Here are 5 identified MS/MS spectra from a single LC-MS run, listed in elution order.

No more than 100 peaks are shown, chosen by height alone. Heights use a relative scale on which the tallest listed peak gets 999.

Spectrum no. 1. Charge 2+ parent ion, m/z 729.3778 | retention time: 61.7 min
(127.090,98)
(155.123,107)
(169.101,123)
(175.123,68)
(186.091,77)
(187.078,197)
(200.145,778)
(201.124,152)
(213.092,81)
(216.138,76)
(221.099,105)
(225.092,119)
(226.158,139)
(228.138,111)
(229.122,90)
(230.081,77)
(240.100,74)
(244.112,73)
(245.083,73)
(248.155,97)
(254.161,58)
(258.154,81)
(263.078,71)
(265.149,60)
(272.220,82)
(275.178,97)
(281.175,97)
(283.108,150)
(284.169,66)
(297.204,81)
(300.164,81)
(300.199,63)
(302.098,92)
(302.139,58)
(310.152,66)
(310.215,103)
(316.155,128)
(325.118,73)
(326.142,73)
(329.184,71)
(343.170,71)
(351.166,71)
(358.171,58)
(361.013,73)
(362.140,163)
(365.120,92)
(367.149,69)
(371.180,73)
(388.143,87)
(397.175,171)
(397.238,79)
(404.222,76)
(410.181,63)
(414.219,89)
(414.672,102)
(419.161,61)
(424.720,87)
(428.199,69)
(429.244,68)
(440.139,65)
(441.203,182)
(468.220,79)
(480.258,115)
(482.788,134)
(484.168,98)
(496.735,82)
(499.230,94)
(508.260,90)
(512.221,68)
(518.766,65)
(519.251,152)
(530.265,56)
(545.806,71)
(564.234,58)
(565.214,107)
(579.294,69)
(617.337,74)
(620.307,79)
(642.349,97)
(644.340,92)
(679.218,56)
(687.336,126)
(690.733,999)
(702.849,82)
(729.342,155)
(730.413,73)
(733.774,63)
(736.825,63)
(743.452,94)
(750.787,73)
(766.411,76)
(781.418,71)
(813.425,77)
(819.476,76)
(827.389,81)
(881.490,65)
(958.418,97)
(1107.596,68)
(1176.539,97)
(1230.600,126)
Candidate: NLDANLANLDEQK - 90%
Fragment matches: a2 = 200.145, b2 = 228.138, y2-NH3 = 258.154, y2 = 275.178, b3-NH3 = 326.142, b3 = 343.170, b4-NH3 = 397.175, y3 = 404.222, y4 = 519.251, y11 = 1230.600

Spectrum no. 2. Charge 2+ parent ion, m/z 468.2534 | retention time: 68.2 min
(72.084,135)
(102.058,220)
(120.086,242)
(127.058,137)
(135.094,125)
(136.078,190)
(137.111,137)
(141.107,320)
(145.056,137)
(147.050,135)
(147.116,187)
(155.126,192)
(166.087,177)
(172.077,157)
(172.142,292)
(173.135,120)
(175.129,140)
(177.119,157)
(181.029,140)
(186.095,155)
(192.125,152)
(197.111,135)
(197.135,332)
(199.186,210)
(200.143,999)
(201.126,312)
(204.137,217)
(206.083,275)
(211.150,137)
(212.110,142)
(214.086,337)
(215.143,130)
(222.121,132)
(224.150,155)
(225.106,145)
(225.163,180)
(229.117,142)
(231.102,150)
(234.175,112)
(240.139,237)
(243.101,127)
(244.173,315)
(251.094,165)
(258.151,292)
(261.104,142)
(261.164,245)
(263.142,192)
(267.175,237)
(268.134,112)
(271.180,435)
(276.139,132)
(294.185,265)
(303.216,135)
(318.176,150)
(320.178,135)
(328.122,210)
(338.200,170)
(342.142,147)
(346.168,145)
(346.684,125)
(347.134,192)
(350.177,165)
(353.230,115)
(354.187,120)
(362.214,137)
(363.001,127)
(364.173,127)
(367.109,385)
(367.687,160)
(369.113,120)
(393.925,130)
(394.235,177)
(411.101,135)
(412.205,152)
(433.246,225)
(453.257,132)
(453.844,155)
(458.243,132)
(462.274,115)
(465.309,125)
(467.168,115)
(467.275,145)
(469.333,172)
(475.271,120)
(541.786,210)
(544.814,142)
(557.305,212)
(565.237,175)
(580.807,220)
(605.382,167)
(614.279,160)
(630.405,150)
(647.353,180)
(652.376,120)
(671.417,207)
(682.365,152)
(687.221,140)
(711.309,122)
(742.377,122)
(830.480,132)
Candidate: TLMDLTNK - 90%
Fragment matches: y1 = 147.116, b2-H2O = 197.135, b2 = 215.143, y2 = 261.164, a3 = 318.176, b3 = 346.168, y3 = 362.214, y4-NH3 = 458.243, y4 = 475.271

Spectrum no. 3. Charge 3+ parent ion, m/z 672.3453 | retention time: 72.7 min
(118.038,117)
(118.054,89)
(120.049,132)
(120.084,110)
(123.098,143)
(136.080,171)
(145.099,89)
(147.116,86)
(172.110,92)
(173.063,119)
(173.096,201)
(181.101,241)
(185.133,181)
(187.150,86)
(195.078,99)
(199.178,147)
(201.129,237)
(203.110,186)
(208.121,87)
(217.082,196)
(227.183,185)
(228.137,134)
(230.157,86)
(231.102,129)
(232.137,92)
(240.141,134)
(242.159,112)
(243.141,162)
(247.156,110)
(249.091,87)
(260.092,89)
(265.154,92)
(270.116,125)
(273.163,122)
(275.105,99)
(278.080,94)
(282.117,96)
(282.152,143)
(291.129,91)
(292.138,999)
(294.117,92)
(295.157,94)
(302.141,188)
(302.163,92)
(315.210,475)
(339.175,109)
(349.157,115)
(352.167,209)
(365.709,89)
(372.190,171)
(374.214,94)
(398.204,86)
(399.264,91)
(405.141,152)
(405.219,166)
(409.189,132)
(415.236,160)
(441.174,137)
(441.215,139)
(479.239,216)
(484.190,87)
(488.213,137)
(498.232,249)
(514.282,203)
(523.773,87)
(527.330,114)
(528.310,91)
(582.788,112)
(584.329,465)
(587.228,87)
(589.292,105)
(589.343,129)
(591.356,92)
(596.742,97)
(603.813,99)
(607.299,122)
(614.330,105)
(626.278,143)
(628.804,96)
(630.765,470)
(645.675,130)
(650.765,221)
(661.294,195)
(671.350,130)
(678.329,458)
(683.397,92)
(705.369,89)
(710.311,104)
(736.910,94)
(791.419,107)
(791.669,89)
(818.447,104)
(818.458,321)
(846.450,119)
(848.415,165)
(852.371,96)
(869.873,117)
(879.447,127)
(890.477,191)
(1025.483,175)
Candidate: YQILTQAATSM[+15.9949]LAQANM[+15.9949]K - 99%
Fragment matches: a1 = 136.080, y1 = 147.116, y2-CH4SO = 230.157, b2-NH3 = 275.105, b2 = 292.138, int(TQAA) = 372.190, b3 = 405.219, y4-CH4SO = 415.236, y4 = 479.239, y5 = 607.299, y6-CH4SO = 614.330, y12-NH3²⁺ = 626.278, y6-NH3 = 661.294, y6 = 678.329, y7 = 791.419, b7 = 818.447, y9 = 1025.483

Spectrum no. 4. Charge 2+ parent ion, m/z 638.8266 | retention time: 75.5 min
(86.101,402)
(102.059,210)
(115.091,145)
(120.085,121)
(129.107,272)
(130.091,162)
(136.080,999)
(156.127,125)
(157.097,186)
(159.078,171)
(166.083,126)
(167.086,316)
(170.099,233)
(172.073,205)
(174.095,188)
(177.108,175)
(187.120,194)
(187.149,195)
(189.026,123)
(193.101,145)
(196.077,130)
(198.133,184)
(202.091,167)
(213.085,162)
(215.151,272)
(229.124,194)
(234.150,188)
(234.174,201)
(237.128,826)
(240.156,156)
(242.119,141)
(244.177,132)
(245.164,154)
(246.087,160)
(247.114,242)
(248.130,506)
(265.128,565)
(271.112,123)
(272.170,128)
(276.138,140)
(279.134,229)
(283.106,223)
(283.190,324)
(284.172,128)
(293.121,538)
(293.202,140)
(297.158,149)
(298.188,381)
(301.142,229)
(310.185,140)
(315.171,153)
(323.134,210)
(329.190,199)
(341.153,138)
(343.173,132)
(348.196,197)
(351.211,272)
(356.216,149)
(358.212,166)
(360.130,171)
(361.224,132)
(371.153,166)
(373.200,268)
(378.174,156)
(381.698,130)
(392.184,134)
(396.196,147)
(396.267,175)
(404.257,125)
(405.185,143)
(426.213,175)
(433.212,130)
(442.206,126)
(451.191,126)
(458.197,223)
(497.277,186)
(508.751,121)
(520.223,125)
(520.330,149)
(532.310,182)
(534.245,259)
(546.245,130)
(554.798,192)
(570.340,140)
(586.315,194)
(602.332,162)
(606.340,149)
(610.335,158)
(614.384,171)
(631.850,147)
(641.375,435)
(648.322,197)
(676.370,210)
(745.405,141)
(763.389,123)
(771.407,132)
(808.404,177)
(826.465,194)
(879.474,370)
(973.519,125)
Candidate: TYEGFFALNSK - 90%
Fragment matches: L/I immonium = 86.101, E immonium = 102.059, F immonium = 120.085, y1-H2O = 129.107, y1-NH3 = 130.091, Y immonium = 136.080, y2 = 234.150, a2 = 237.128, b2-H2O = 247.114, b2 = 265.128, y3 = 348.196, b4 = 451.191, y7 = 826.465

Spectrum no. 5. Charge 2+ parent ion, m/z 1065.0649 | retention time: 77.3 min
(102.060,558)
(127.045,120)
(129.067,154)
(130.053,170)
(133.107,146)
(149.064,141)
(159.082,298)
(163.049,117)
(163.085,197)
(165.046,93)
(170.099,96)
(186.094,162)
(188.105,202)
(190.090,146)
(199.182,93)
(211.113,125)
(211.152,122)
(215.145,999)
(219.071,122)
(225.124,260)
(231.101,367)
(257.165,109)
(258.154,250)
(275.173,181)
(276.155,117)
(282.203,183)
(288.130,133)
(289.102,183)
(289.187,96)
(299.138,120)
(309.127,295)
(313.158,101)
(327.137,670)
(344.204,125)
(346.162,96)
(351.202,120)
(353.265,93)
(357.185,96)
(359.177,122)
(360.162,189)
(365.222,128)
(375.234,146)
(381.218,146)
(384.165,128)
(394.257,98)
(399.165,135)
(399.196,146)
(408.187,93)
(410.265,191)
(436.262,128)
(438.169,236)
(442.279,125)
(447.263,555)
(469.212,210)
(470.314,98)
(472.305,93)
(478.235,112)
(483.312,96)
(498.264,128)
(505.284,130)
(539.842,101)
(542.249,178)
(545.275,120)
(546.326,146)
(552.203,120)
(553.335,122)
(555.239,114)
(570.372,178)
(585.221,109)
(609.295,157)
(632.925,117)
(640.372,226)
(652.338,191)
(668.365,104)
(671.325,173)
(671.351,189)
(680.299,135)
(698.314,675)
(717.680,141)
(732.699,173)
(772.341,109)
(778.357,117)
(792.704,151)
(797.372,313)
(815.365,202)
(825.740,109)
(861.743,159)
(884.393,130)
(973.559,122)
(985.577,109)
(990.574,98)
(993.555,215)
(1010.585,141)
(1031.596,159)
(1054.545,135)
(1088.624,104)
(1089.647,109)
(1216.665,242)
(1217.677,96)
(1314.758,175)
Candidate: EIEGGTEVVETSAPLAVTAQK - 90%
Fragment matches: a1 = 102.060, a2 = 215.145, b2-H2O = 225.124, y2-H2O = 257.165, y2-NH3 = 258.154, y2 = 275.173, int(IEGG) = 357.185, y4 = 447.263, y5 = 546.326, int(PLAVTA) = 553.335, b7-H2O = 698.314, b8-H2O = 797.372, b8 = 815.365, y10 = 985.577, y13 = 1314.758

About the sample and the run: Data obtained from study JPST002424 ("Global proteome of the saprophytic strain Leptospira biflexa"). The study catalogues the global proteome of the saprophytic spirochete Leptospira biflexa serovar Patoc strain Patoc 1 (Paris). It compares the proteome with that of pathogenic Leptospira interrogans by orthology analysis. The runs are gel sections of SDS-PAGE lanes of L. biflexa protein samples. Sample conditions: organism: Leptospira biflexa; strain: serovar Patoc strain Patoc 1 (Paris); fraction: gel section 9. Digestion enzyme: trypsin. MS used: Q Exactive.